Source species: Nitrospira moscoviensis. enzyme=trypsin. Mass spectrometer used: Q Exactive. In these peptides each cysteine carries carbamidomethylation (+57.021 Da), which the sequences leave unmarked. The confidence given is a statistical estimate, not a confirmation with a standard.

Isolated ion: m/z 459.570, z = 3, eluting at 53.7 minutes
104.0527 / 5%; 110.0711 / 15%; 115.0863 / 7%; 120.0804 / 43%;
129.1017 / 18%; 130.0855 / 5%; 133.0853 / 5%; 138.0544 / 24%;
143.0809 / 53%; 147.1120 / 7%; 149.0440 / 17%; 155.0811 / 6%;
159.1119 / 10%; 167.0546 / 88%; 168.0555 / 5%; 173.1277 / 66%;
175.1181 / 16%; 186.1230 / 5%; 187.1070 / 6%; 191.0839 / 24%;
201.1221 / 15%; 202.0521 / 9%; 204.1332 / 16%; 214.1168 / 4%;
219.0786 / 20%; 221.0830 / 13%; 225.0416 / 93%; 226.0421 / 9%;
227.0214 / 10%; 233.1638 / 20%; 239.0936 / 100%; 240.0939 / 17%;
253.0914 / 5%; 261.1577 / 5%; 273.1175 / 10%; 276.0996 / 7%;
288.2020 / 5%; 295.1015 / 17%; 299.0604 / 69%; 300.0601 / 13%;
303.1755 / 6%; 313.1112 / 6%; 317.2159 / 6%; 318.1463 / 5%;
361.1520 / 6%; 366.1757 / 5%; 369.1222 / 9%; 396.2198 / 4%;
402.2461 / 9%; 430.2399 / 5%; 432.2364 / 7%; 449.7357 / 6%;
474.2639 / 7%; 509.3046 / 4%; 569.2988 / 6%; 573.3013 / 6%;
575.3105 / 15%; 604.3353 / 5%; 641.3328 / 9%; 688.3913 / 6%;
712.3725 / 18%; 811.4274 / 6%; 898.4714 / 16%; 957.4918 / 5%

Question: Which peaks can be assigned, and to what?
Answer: 104.0527 (M immonium), 110.0711 (H immonium), 120.0804 (F immonium), 175.1181 (y1), 191.0839 (a2), 219.0786 (b2), 288.2020 (y2), 449.7357 (y8++), 641.3328 (y5), 712.3725 (y6), 898.4714 (y8)

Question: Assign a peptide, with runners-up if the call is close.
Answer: SMFISVASHELR
Estimated confidence: secure, 99%
Likely co-fragmented peptide: AAAM(ox)VLIITGNVGK (3+), giving 143.0809 (b2), 147.1120 (y1), 204.1332 (y2), 214.1168 (b3), 361.1520 (b4), 474.2639 (y5), 573.3013 (b6), 575.3105 (y6), 688.3913 (y7)